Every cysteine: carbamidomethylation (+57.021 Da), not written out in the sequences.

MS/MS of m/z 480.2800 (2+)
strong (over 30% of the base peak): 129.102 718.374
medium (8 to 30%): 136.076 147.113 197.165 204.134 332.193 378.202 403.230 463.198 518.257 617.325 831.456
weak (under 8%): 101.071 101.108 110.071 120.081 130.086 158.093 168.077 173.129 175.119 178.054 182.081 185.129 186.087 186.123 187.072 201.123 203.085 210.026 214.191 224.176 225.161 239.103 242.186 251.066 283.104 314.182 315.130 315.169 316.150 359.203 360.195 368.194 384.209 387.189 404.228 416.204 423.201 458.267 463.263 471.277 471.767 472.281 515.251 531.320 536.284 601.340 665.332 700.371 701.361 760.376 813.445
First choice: KITVDAQGK (almost certain, 99%)
Modifications: none
Monoisotopic mass: 958.5447 Da
Peaks accounted for: 147.113 y1; 204.134 y2; 332.193 y3; 403.230 y4; 518.257 y5; 617.325 y6; 718.374 y7; 831.456 y8; 242.186 b2; 813.445 b8; 129.102 y1-H2O; 130.086 y1-NH3; 186.123 y2-H2O; 314.182 y3-H2O; 315.169 y3-NH3; 224.176 b2-H2O; 225.161 b2-NH3; 101.108 a1; 214.191 a2; 471.277 parent-H2O++; 471.767 parent-NH3++; 315.130 internal-DAQ; 316.150 internal-TVD; 387.189 internal-TVDA; 101.071 imm(Q)

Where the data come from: The digesting enzyme was trypsin. Spectra were acquired on Q Exactive.